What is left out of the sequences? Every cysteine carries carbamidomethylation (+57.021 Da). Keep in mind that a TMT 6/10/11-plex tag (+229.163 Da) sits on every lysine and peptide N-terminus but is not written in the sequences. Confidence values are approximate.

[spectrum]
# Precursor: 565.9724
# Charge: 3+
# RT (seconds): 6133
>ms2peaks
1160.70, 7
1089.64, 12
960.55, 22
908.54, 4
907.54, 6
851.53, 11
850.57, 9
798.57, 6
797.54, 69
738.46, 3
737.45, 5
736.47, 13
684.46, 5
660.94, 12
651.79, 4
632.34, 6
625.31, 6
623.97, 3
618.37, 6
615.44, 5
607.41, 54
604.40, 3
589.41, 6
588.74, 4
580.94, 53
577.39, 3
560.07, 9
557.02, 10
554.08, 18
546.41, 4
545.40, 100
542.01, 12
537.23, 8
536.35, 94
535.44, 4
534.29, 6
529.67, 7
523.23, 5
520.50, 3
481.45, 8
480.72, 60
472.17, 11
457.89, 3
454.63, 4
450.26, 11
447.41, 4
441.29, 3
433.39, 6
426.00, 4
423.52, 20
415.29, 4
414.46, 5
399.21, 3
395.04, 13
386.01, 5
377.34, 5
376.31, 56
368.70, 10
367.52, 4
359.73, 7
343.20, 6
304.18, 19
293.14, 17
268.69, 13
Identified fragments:
376.31 y1 +K
536.35 y2 +C
268.69 y2++
607.41 y3 +A
304.18 y3++
736.47 y4 +E
368.70 y4++
450.26 y5++ +Y
684.46 b4
797.54 b5 +L
960.55 b6 +Y
480.72 b6++
1089.64 b7 +E
545.40 b7++
1160.70 b8 +A
580.94 b8++
660.94 b9++ +C
589.41 y3-H2O
560.07 precursor-H2O+++
377.34 y1 M+1
537.23 y2 M+1
737.45 y4 M+1
798.57 b5 M+1
Proposed sequence: LEPDLYEACK
Probability: 0.99
Modified residues: only the fixed ones | Elemental formula: C70[13C]8H124N14[15N]2O23S | Precursor mass error: -0.1 ppm | Share of listed intensity explained: 71% | Bond coverage: 6 of 9 | Protein match: Golgi apparatus protein 1 (GLG1, Q92896) | Protein's organism: Homo sapiens | Measured neutral mass: 1694.895 Da | Order taken from the database: L1-D4

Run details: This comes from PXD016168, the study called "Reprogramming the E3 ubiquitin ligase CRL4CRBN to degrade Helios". Species: Homo sapiens. The proteins underwent trypsin digestion. For these measurements the instrument was Orbitrap Fusion Lumos and fragmentation was done by CID. The fragment scans are low resolution (about ±0.5 m/z).